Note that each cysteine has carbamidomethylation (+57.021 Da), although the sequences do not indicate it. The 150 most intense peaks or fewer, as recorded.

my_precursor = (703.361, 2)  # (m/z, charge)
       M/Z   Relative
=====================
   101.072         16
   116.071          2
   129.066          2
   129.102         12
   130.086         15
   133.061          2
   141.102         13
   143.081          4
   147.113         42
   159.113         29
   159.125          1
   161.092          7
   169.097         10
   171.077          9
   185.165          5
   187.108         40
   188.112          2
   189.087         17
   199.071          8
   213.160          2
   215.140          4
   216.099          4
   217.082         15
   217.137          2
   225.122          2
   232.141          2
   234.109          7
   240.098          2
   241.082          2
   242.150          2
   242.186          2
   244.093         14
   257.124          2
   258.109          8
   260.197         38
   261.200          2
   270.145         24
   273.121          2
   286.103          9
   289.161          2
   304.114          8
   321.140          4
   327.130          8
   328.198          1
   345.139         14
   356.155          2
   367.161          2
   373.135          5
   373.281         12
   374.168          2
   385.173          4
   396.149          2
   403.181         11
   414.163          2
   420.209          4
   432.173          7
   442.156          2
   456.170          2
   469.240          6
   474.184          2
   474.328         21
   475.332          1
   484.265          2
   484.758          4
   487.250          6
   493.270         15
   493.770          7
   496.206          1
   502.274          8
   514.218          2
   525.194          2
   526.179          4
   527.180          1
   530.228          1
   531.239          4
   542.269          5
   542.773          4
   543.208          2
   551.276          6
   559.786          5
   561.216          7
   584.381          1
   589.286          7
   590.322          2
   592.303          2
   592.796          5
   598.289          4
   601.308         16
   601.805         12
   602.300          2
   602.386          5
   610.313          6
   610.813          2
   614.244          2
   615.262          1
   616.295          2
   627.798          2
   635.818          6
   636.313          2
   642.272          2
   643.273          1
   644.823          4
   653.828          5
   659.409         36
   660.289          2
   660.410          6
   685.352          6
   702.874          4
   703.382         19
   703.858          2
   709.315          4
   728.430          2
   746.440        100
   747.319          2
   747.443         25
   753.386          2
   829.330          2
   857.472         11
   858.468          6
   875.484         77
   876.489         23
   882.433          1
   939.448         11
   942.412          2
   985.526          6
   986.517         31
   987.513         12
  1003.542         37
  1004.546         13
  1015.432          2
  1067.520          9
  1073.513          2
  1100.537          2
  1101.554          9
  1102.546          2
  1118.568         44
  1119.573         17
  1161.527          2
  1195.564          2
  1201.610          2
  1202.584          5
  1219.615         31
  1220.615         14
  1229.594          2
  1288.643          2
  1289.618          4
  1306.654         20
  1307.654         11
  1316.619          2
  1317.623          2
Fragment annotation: 147.113 is y1; 260.197 is y2; 373.281 is y3; 474.328 is y4; 602.386 is y5; 659.409 is y6; 746.440 is y7; 875.484 is y8; 1003.542 is y9; 502.274 is y9++; 1118.568 is y10; 559.786 is y10++; 1219.615 is y11; 610.313 is y11++; 1306.654 is y12; 653.828 is y12++; 187.108 is b2; 403.181 is b4; 531.239 is b5; 660.289 is b6; 747.319 is b7; 129.102 is y1-H2O; 130.086 is y1-NH3; 242.186 is y2-H2O; 584.381 is y5-H2O; 728.430 is y7-H2O; 857.472 is y8-H2O; 985.526 is y9-H2O; 986.517 is y9-NH3; 493.270 is y9-H2O++; 551.276 is y10-NH3++; 1201.610 is y11-H2O; 1202.584 is y11-NH3; 601.308 is y11-H2O++; 1288.643 is y12-H2O; 1289.618 is y12-NH3; 644.823 is y12-H2O++; 169.097 is b2-H2O; 270.145 is b3-H2O; 385.173 is b4-H2O; 514.218 is b5-NH3; 642.272 is b6-H2O; 1015.432 is b10-H2O; 159.113 is a2; 161.092 is internal ST-CO; 171.077 is internal ST-H2O; 189.087 is internal ST; 199.071 is internal TD-H2O; 215.140 is internal TI; 216.099 is internal DQ-CO; 217.082 is internal TD; 240.098 is internal QE-H2O; 244.093 is internal DQ; 258.109 is internal QE; 273.121 is internal SGQ; 286.103 is internal STD-H2O; 304.114 is internal STD; 327.130 is internal TDQ-H2O; 345.139 is internal TDQ; 373.135 is internal DQE; 374.168 is internal SGQT; 432.173 is internal STDQ; 474.184 is internal TDQE; 101.072 is immonium Q; 188.112 is b2 13C; 261.200 is y2 13C; 475.332 is y4 13C; 493.770 is y9-H2O++ 13C; 601.805 is y11-H2O++ 13C; 610.813 is y11++ 13C; 643.273 is b6-H2O 13C; 660.410 is y6 13C; 747.443 is y7 13C; 858.468 is y8-H2O 13C; 876.489 is y8 13C; 987.513 is y9-NH3 13C; 1004.546 is y9 13C; 1119.573 is y10 13C; 1220.615 is y11 13C; 1307.654 is y12 13C
Top candidate: VSTDQESGQTILK 0.99
Cleavages seen: 12 of 12 | Observed mass: 1404.707 Da | Residues the ladder does not order: none

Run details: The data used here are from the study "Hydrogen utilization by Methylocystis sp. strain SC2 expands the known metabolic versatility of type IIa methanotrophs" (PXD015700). organism=Methylocystis hydrogenophila. Proteolytic enzyme: trypsin. Instrument = Q Exactive.